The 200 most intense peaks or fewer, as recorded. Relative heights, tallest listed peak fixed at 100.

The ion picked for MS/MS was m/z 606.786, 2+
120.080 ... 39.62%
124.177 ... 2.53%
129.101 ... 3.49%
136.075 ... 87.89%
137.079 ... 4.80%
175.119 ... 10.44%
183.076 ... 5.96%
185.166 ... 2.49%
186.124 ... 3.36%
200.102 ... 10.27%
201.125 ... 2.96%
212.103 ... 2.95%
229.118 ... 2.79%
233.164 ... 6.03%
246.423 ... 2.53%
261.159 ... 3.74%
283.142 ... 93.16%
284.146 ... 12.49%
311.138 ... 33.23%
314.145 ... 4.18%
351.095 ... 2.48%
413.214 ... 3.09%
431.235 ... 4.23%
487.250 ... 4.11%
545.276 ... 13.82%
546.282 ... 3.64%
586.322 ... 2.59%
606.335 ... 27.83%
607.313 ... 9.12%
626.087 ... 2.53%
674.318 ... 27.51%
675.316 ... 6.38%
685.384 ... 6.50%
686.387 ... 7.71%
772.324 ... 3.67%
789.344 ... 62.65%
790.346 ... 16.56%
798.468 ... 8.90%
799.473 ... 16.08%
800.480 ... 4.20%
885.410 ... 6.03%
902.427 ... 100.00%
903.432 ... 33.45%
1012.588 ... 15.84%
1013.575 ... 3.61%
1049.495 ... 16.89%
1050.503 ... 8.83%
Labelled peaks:
y1: 175.119
y3: 431.235
y4: 545.276
y5: 674.318
y6: 789.344
y7: 902.427
y8: 1049.495
b2: 311.138
y6-NH3: 772.324
y7-NH3: 885.410
a2: 283.142
internal-LD: 229.118
internal-FL-CO: 233.164
internal-FL: 261.159
immonium F: 120.080
immonium Y: 136.075
immonium Y isotope: 137.079
a2 isotope: 284.146
y4 isotope: 546.282
y5 isotope: 675.316
y6 isotope: 790.346
y7 isotope: 903.432
y8 isotope: 1050.503
Best match: YFLDENQQR
Match probability: 0.99
Molecular formula: C53H77N15O18
Calculated monoisotopic mass: 1211.5571 Da
Backbone bonds with an ion: 7 of 8
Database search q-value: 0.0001
Source protein: Putative H/ACA ribonucleoprotein complex subunit 3 (nola-3, Q9XVR8)
Position in protein: 5-13
Organism: Caenorhabditis elegans
Observed mass: 1211.557 Da
Order not fixed by the main ion series: none

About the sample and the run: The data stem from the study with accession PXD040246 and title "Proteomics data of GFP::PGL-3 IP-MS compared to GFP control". Taxon: Caenorhabditis elegans. Sample conditions: material: embryos; treatment: heat stress (26 °C); extract: GFP-Trap immunoprecipitation. Proteolysis was carried out with trypsin. MS instrument: Orbitrap Exploris 480 | fragmentation: HCD.